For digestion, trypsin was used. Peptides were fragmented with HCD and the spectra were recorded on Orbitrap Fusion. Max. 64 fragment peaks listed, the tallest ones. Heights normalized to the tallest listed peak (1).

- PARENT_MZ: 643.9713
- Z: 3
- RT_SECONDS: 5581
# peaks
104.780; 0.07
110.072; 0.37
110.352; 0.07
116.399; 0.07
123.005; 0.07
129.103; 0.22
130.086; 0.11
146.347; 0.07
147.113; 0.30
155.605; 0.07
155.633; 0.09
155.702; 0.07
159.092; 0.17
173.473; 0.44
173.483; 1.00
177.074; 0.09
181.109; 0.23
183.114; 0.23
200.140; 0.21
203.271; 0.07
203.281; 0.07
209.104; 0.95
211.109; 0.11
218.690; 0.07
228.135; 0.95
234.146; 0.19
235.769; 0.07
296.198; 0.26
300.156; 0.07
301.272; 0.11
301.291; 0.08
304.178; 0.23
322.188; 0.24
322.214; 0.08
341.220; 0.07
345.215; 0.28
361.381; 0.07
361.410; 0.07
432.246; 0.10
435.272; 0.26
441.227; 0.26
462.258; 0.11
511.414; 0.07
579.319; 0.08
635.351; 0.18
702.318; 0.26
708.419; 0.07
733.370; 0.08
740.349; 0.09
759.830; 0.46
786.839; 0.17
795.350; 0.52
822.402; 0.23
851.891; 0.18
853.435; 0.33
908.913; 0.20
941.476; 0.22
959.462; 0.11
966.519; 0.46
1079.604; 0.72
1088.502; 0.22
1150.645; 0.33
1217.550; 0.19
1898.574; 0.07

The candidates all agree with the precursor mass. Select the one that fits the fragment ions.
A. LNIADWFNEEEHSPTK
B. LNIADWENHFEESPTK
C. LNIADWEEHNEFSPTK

LNIADWEEHNEFSPTK, labeled C.

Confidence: 99%
Annotation:
147.113: y1 +K
345.215: y3 +PT
432.246: y4 +S
579.319: y5 +F
822.402: y7 +NE
959.462: y8 +H
1088.502: y9 +E
1217.550: y10 +E
702.318: y11++ +W
759.830: y12++ +D
795.350: y13++ +A
851.891: y14++ +I
908.913: y15++ +N
228.135: b2 +LN
341.220: b3 +I
129.103: y1-H2O
130.086: y1-NH3
786.839: y13-NH3++
211.109: b2-NH3
200.140: a2
300.156: IAD internal
110.072: H immonium
159.092: W immonium